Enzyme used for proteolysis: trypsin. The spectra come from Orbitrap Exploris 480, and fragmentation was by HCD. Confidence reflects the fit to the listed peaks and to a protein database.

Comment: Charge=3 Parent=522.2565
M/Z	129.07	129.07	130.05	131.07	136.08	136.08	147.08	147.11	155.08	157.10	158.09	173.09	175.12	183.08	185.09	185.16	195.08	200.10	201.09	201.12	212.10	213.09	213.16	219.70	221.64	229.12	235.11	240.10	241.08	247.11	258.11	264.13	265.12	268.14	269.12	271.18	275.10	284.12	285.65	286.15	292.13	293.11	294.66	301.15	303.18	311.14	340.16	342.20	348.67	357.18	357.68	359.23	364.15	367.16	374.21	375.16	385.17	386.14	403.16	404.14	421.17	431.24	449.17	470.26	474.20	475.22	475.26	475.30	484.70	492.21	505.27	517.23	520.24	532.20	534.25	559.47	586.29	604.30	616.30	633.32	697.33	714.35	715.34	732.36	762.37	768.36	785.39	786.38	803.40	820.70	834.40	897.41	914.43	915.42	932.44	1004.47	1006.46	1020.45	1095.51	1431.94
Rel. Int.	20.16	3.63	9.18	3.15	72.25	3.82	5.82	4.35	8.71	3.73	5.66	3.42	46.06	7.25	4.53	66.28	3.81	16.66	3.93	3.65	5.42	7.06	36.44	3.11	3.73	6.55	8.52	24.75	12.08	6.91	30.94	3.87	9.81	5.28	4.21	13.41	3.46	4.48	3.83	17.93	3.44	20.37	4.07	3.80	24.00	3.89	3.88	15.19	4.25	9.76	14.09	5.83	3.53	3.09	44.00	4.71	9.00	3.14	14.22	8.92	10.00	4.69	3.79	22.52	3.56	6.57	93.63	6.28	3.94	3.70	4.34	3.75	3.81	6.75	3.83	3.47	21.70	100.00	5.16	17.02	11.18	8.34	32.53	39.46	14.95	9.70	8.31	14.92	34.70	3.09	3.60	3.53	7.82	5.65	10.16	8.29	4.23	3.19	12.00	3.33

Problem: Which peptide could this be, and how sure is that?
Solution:
- LVEQYEAQETAQR - confident, 99%

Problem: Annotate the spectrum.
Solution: 604.30 -> y5; 475.26 -> y4; 136.08 -> immonium Y; 185.16 -> a2; 175.12 -> y1; 374.21 -> y3; 732.36 -> y6; 213.16 -> b2; 803.40 -> y7; 715.34 -> y6-NH3; 258.11 -> internal EQ; 240.10 -> internal EQ-H2O; 303.18 -> y2; 470.26 -> b4; 586.29 -> y5-H2O; 293.11 -> internal YE; 286.15 -> y2-NH3; 633.32 -> b5; 200.10 -> internal AQ; 342.20 -> b3; 762.37 -> b6; 786.38 -> y7-NH3; 403.16 -> internal EQY-H2O; 357.68 -> y6-H2O++; 1095.51 -> y9; 932.44 -> y8; 421.17 -> internal EQY; 265.12 -> internal YE-CO; 357.18 -> y3-NH3; 155.08 -> internal TA-H2O; 714.35 -> y6-H2O; 785.39 -> y7-H2O; 914.43 -> y8-H2O; 183.08 -> internal EA-H2O; 229.12 -> internal VE; 158.09 -> y1-NH3; 915.42 -> y8-NH3; 616.30 -> b5-NH3; 201.09 -> internal EA; 264.13 -> internal QY-CO; 520.24 -> internal VEQY; 301.15 -> internal TAQ; 492.21 -> internal QYEA; 201.12 -> internal VE-CO; 364.15 -> internal YEA; 275.10 -> internal YE-H2O; 292.13 -> internal QY; 173.09 -> internal TA

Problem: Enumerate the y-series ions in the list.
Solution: y1, y2, y3, y4, y5, y6, y7, y8 and y9.

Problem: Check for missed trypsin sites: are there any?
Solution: There are none.

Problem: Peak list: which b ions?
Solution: b2, b3, b4, b5 and b6.

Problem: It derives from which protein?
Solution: Uncharacterized protein (AXG93_1617s1170, A0A176W8E3), residues 531 to 543; it is shared, with other genes numbering 1.